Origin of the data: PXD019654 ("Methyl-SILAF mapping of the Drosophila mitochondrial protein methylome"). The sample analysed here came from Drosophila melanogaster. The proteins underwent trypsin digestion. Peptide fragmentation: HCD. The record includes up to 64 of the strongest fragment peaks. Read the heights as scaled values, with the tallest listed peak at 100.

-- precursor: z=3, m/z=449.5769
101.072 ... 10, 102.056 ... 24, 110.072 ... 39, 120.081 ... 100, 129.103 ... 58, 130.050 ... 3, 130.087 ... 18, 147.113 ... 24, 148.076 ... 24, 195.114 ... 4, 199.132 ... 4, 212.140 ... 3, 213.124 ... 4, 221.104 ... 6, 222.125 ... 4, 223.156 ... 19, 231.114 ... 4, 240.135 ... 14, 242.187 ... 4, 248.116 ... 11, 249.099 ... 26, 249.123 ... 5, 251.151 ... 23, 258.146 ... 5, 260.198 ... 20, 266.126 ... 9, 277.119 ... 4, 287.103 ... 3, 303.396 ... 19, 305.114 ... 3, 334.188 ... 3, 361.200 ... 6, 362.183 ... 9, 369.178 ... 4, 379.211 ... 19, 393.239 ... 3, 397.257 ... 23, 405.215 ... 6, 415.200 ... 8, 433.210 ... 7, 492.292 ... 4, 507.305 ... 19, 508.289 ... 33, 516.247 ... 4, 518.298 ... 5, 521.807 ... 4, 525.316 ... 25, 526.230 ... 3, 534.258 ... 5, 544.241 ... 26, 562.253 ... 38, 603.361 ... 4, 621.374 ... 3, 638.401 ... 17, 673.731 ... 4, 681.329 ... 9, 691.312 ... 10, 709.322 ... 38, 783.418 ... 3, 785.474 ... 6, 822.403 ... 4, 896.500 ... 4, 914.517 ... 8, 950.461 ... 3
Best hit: (fo)-FEKEFLQHIK
Probability: 90%
Formula: C64H95N15O17; Monoisotopic mass: 1345.7030 Da; Bonds covered: 8 of 9; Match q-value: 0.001; Species: Drosophila melanogaster; Neutral mass: 1345.709 Da
What each peak is:
y1 147.113
y2 260.198
y3 397.257
y3²⁺ 199.132
y4 525.316
y5 638.401
y6 785.474
y6²⁺ 393.239
y7 914.517
y8²⁺ 521.807
b2 305.114
b3 433.210
b4 562.253
b5 709.322
b6 822.403
b7 950.461
y1-H2O 129.103
y1-NH3 130.087
y2-H2O 242.187
y4-H2O 507.305
y4-NH3 508.289
y5-NH3 621.374
y7-H2O 896.500
b2-H2O 287.103
b3-H2O 415.200
b4-H2O 544.241
b5-H2O 691.312
a1 148.076
a2 277.119
a3 405.215
a4 534.258
a5 681.329
int HI-CO 223.156
int EK-H2O 240.135
int HI 251.151
int EK 258.146
int QH 266.126
int LQH 379.211
int LQHI 492.292
int KEFL 518.298
Imm-Q 101.072
Imm-E 102.056
Imm-H 110.072
Imm-F 120.081